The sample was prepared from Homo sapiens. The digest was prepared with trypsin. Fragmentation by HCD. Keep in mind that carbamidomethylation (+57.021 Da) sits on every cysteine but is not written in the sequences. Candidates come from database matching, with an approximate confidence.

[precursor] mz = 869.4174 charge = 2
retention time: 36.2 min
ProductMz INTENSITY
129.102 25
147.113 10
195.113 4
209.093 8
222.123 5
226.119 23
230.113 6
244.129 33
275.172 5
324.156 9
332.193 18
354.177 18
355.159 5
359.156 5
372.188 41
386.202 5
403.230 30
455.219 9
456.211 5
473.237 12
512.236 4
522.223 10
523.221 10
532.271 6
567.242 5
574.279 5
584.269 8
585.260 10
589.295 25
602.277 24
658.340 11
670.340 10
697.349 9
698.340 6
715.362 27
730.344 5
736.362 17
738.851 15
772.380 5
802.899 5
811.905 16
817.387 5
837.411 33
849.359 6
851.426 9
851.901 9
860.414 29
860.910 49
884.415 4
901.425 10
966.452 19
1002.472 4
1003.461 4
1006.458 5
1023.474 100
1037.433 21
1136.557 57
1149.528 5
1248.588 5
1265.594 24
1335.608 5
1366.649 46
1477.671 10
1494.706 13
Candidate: DKQTELGETFGEAGQK (confidence 99%)
Modified residues: none
Calculated mass: 1736.8217 Da
Share of listed intensity explained: 83%
Source protein: Mediator of RNA polymerase II transcription subunit 13 (MED13, Q9UHV7)
Residues: 1771-1786
Taxon: Homo sapiens
Observed mass: 1736.820 Da
Marked peaks:
147.11 → y1+
275.17 → y2+
332.19 → y3+
403.23 → y4+
532.27 → y5+
589.30 → y6+
736.36 → y7+
837.41 → y8+
966.45 → y9+
1023.47 → y10+
512.24 → y10++
1136.56 → y11+
1265.59 → y12+
1366.65 → y13+
1494.71 → y14+
811.91 → y15++
244.13 → b2+
372.19 → b3+
473.24 → b4+
602.28 → b5+
715.36 → b6+
772.38 → b7+
901.43 → b8+
1002.47 → b9+
1335.61 → b12+
129.10 → y1-H2O+
386.20 → y4-NH3+
1477.67 → y14-NH3+
738.85 → y14-H2O++
802.90 → y15-H2O++
226.12 → b2-H2O+
354.18 → b3-H2O+
355.16 → b3-NH3+
456.21 → b4-NH3+
584.27 → b5-H2O+
697.35 → b6-H2O+
698.34 → b6-NH3+
574.28 → a5+
860.41 → p-H2O++
860.91 → p-NH3++
230.11 → internal QT
359.16 → internal QTE